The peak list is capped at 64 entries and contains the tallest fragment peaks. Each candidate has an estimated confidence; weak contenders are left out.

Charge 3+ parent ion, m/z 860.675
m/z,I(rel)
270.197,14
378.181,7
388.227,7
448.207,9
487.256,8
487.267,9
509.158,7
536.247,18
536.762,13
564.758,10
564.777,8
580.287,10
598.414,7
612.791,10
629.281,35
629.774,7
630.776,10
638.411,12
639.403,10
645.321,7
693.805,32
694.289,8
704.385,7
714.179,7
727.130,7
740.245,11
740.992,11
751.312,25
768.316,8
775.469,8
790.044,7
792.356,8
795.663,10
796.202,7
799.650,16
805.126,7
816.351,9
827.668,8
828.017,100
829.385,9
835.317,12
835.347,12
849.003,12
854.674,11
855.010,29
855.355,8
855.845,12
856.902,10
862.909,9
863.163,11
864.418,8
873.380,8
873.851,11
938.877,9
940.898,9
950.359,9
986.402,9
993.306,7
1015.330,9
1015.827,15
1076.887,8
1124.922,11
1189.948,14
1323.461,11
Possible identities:
1) RLPALSHS(+79.97)EGEEDEDEEEDEGK, probability 0.75
2) RLPALS(+79.97)HSEGEEDEDEEEDEGK, probability 0.25
Species: Homo sapiens
Identified fragments (top candidate):
828.017 → precursor-H3PO4^3
629.281 → b11^2
693.805 → b12^2
855.010 → precursor-NH3^3
751.312 → b13^2
536.247 → b9^2
1015.827 → y17^2 isotope
270.197 → b2
638.411 → b6
835.317 → y7
854.674 → precursor-H2O^3
1323.461 → y11
564.758 → b10^2
580.287 → b11-H3PO4^2
1015.330 → y17^2
950.359 → y8
487.267 → b9-H3PO4^2
448.207 → y4
775.469 → b7
388.227 → b7^2

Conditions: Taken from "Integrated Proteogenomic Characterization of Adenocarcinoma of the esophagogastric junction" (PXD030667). Sample origin: Homo sapiens. Enzyme: trypsin. Source instrument: autoflex.